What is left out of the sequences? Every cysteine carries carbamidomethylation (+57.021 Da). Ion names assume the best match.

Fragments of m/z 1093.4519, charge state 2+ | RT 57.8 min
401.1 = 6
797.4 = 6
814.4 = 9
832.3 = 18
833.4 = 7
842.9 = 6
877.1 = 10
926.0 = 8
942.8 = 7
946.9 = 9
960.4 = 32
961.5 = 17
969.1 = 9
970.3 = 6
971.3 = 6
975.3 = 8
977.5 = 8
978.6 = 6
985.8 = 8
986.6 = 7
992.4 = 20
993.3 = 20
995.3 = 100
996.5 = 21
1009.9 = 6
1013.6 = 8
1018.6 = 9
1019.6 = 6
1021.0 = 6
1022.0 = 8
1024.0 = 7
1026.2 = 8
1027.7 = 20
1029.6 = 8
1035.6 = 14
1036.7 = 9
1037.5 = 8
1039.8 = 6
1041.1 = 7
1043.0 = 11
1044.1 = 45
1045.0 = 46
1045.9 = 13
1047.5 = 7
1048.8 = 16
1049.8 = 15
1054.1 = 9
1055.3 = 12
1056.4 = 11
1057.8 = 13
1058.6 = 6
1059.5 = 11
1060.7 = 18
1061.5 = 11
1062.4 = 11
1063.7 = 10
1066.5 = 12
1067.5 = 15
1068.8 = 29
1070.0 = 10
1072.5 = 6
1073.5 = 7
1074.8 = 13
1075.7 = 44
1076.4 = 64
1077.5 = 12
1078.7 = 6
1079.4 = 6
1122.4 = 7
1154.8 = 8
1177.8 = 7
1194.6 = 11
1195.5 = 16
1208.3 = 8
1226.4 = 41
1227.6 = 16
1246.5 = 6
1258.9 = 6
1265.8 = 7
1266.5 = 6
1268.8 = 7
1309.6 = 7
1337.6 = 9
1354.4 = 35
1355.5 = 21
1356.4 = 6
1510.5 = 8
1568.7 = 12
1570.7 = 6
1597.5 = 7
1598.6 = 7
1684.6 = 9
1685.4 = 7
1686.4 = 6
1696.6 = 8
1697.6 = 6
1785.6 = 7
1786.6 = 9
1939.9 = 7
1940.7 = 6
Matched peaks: 877.1 [y8], 992.4 [y9 +D], 1226.4 [y11 +SF], 1354.4 [y12 +Q], 1510.5 [y14 +GV], 1597.5 [y15 +S], 1684.6 [y16 +S], 1785.6 [y17 +T], 401.1 [b4], 832.3 [b9], 960.4 [b10 +Q], 1047.5 [b11 +S], 1194.6 [b12 +F], 1309.6 [b13 +D], 1696.6 [b16 +EEE], 1208.3 [y11-18], 814.4 [b9-18], 833.4 [b9 isotope], 961.5 [b10 isotope], 1227.6 [y11 isotope], 1355.5 [y12 isotope], 1598.6 [y15 isotope], 1685.4 [y16 isotope], 1697.6 [b16 isotope], 1786.6 [y17 isotope]
Interpretation: VSDVTSSGVQSFDEEEGDANN (confident)
Monoisotopic mass: 2184.8931 Da; Taxon: Mus musculus; Precursor neutral mass: 2184.889 Da

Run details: Sampled organism(s): Mus musculus. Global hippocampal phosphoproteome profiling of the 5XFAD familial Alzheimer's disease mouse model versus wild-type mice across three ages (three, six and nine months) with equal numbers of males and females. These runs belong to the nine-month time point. Sample details: material: hippocampus; time: 9 months of age; extract: TiO2-enriched phosphopeptides. The protease here was trypsin. Acquisition: CID on LTQ Orbitrap Elite. Fragment tolerance: 0.5 m/z.